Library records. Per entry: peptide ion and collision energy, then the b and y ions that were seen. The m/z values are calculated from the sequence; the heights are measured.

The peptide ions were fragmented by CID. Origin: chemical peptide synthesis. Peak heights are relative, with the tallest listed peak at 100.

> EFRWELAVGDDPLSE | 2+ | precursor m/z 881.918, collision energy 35
(277.118 0.1%) "b_2+",
(348.177 0.5%) "y_3+",
(433.219 3.2%) "b_3+",
(445.229 23.8%) "y_4+",
(466.735 0.1%) "b_7++",
(516.269 0.2%) "b_8++",
(560.256 7.1%) "y_5+",
(602.293 0.3%) "b_10++",
(619.299 2.8%) "b_4+",
(659.807 1.0%) "b_11++",
(675.283 1.6%) "y_6+",
(708.333 3.3%) "b_12++",
(732.305 61.4%) "y_7+",
(743.862 1.4%) "y_13++",
(748.341 10.3%) "b_5+",
(764.875 15.2%) "b_13++",
(808.391 20.1%) "b_14++",
(817.396 1.2%) "y_14++",
(831.373 28.2%) "y_8+",
(861.425 16.7%) "b_6+",
(902.410 15.3%) "y_9+",
(932.462 29.2%) "b_7+",
(1015.494 12.7%) "y_10+",
(1031.531 100.0%) "b_8+",
(1088.552 5.0%) "b_9+",
(1144.537 2.2%) "y_11+",
(1203.579 10.1%) "b_10+",
(1318.606 22.3%) "b_11+",
(1330.616 3.5%) "y_12+",
(1415.659 0.5%) "b_12+",
(1486.717 0.6%) "y_13+",
(1528.743 4.6%) "b_13+",
(1615.775 0.1%) "b_14+"

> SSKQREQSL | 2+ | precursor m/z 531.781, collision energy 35
(175.071 3.9%) "b_2+",
(216.116 4.6%) "b_4++",
(219.134 11.3%) "y_2+",
(303.166 5.0%) "b_3+",
(347.193 9.0%) "y_3+",
(422.717 50.1%) "b_7++",
(431.225 20.9%) "b_4+",
(444.749 100.0%) "y_7++",
(466.233 61.5%) "b_8++",
(476.235 1.6%) "y_4+",
(488.265 37.8%) "y_8++",
(587.326 16.2%) "b_5+",
(632.336 27.4%) "y_5+",
(716.369 40.2%) "b_6+",
(760.395 65.4%) "y_6+",
(844.427 11.8%) "b_7+",
(888.490 9.0%) "y_7+",
(931.459 0.8%) "b_8+"

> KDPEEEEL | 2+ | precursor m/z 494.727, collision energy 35
(244.129 9.1%) "b_2+",
(261.145 7.1%) "y_2+",
(300.137 0.1%) "b_5++",
(341.182 1.0%) "b_3+",
(364.659 2.4%) "b_6++",
(390.187 9.3%) "y_3+",
(429.180 30.6%) "b_7++",
(470.225 13.3%) "b_4+",
(519.230 4.9%) "y_4+",
(599.267 23.2%) "b_5+",
(648.272 0.8%) "y_5+",
(728.310 33.7%) "b_6+",
(745.325 17.6%) "y_6+",
(857.352 100.0%) "b_7+",
(860.352 1.2%) "y_7+"

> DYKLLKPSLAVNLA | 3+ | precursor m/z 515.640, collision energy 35
(203.139 2.4%) "y_2+",
(204.100 0.2%) "b_3++",
(279.098 0.8%) "b_2+",
(317.182 1.4%) "y_3+",
(317.184 1.4%) "b_5++",
(381.231 2.5%) "b_6++",
(407.193 1.1%) "b_3+",
(416.250 1.0%) "y_4+",
(456.779 2.1%) "y_9++",
(473.274 0.5%) "b_8++",
(487.287 10.4%) "y_5+",
(520.277 0.6%) "b_4+",
(529.816 1.0%) "b_9++",
(565.334 5.3%) "b_10++",
(600.372 0.2%) "y_6+",
(614.869 10.5%) "b_11++",
(633.361 9.4%) "b_5+",
(671.890 64.2%) "b_12++",
(687.404 0.2%) "y_7+",
(715.443 0.8%) "y_13++",
(728.432 100.0%) "b_13++",
(761.456 1.0%) "b_6+",
(784.456 0.7%) "y_8+",
(858.508 0.1%) "b_7+",
(912.551 0.1%) "y_9+",
(945.540 0.1%) "b_8+",
(1058.625 0.1%) "b_9+",
(1129.662 0.1%) "b_10+"

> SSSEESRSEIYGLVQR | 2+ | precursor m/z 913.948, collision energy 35
(303.178 1.9%) "y_2+",
(391.146 60.2%) "b_4+",
(402.246 6.1%) "y_3+",
(489.274 4.1%) "y_8++",
(490.202 3.2%) "b_9++",
(515.330 7.2%) "y_4+",
(520.189 7.7%) "b_5+",
(572.352 27.6%) "y_5+",
(607.221 4.0%) "b_6+",
(628.276 4.5%) "b_11++",
(654.357 100.0%) "y_11++",
(656.786 8.3%) "b_12++",
(713.328 8.0%) "b_13++",
(718.878 80.1%) "y_12++",
(735.415 34.9%) "y_6+",
(762.862 3.2%) "b_14++",
(763.322 14.6%) "b_7+",
(783.400 12.3%) "y_13++",
(826.892 7.6%) "b_15++",
(826.916 7.6%) "y_14++",
(848.499 59.3%) "y_7+",
(850.354 85.0%) "b_8+",
(870.432 24.6%) "y_15++",
(977.541 12.6%) "y_8+",
(979.396 35.2%) "b_9+",
(1064.573 46.9%) "y_9+",
(1092.480 22.0%) "b_10+",
(1220.675 6.9%) "y_10+",
(1255.544 13.3%) "b_11+",
(1307.707 0.3%) "y_11+",
(1312.565 10.3%) "b_12+",
(1425.649 10.7%) "b_13+",
(1436.749 4.8%) "y_12+",
(1524.718 17.9%) "b_14+",
(1565.792 0.9%) "y_13+",
(1652.776 22.8%) "b_15+",
(1652.824 22.8%) "y_14+"

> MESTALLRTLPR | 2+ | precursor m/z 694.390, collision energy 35
(261.090 7.2%) "b_2+",
(272.172 20.3%) "y_2+",
(348.122 6.3%) "b_3+",
(378.248 3.9%) "y_6++",
(385.256 9.1%) "y_3+",
(434.790 3.0%) "y_7++",
(449.170 2.4%) "b_4+",
(470.309 5.0%) "y_8++",
(486.303 18.5%) "y_4+",
(502.266 12.8%) "b_9++",
(520.207 12.7%) "b_5+",
(520.832 3.0%) "y_9++",
(558.808 8.0%) "b_10++",
(564.348 100.0%) "y_10++",
(607.334 11.9%) "b_11++",
(628.870 14.1%) "y_11++",
(633.291 6.8%) "b_6+",
(642.405 12.5%) "y_5+",
(746.375 5.9%) "b_7+",
(755.489 10.4%) "y_6+",
(868.573 3.4%) "y_7+",
(902.476 11.6%) "b_8+",
(939.610 2.0%) "y_8+",
(1003.524 5.5%) "b_9+",
(1040.657 10.8%) "y_9+",
(1116.608 36.7%) "b_10+",
(1127.690 6.1%) "y_10+",
(1213.661 13.5%) "b_11+"

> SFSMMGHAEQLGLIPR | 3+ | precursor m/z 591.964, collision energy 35
(175.119 1.0%) "y_1+",
(193.132 0.1%) "y_3++",
(235.108 8.7%) "b_2+",
(249.674 0.5%) "y_4++",
(272.172 12.5%) "y_2+",
(278.184 0.5%) "y_5++",
(322.140 2.6%) "b_3+",
(334.726 6.5%) "y_6++",
(385.256 33.7%) "y_3+",
(398.756 3.5%) "y_7++",
(425.173 0.3%) "b_8++",
(453.180 1.1%) "b_4+",
(463.277 1.1%) "y_8++",
(489.694 4.5%) "b_9++",
(498.340 37.0%) "y_4+",
(498.795 37.0%) "y_9++",
(555.361 100.0%) "y_5+",
(567.325 3.1%) "y_10++",
(584.221 2.1%) "b_5+",
(595.836 0.2%) "y_11++",
(641.242 1.0%) "b_6+",
(668.445 15.1%) "y_6+",
(751.860 17.6%) "b_14++",
(778.301 0.9%) "b_7+",
(796.504 2.7%) "y_7+",
(800.387 0.4%) "b_15++",
(849.338 0.9%) "b_8+",
(925.547 0.8%) "y_8+",
(978.381 3.6%) "b_9+",
(996.584 0.9%) "y_9+",
(1106.439 7.4%) "b_10+",
(1133.643 0.1%) "y_10+",
(1219.523 0.4%) "b_11+",
(1276.545 1.0%) "b_12+",
(1321.704 0.1%) "y_12+",
(1389.629 0.1%) "b_13+"

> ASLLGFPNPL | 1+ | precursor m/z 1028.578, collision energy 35
(343.198 1.2%) "y_3+",
(385.245 0.7%) "b_4+",
(440.250 100.0%) "y_4+",
(587.319 11.2%) "y_5+",
(589.334 21.0%) "b_6+",
(644.340 25.0%) "y_6+",
(686.387 2.9%) "b_7+",
(757.424 17.9%) "y_7+",
(800.430 47.3%) "b_8+",
(870.508 11.4%) "y_8+",
(897.483 7.1%) "b_9+",
(957.540 0.5%) "y_9+"

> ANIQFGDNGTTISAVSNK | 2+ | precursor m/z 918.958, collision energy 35
(261.156 1.6%) "y_2+",
(299.171 4.3%) "b_3+",
(348.188 45.7%) "y_3+",
(427.230 7.9%) "b_4+",
(447.256 40.8%) "y_4+",
(489.267 0.1%) "y_10++",
(518.293 22.3%) "y_5+",
(546.288 5.1%) "y_11++",
(574.298 17.2%) "b_5+",
(603.802 0.6%) "y_12++",
(605.325 77.4%) "y_6+",
(631.320 3.5%) "b_6+",
(632.312 1.3%) "y_13++",
(705.847 4.6%) "y_14++",
(718.409 42.3%) "y_7+",
(746.347 12.6%) "b_7+",
(769.876 37.1%) "y_15++",
(819.457 47.4%) "y_8+",
(826.418 35.1%) "y_16++",
(860.390 11.8%) "b_8+",
(883.439 8.0%) "y_17++",
(920.505 0.2%) "y_9+",
(977.526 39.4%) "y_10+",
(1018.459 12.0%) "b_10+",
(1091.569 40.3%) "y_11+",
(1119.506 12.0%) "b_11+",
(1206.596 19.2%) "y_12+",
(1232.591 25.2%) "b_12+",
(1263.618 100.0%) "y_13+",
(1319.623 11.3%) "b_13+",
(1390.660 28.2%) "b_14+",
(1410.686 94.4%) "y_14+",
(1489.728 62.8%) "b_15+",
(1538.745 10.8%) "y_15+",
(1576.760 6.8%) "b_16+",
(1651.829 1.1%) "y_16+",
(1690.803 7.0%) "b_17+"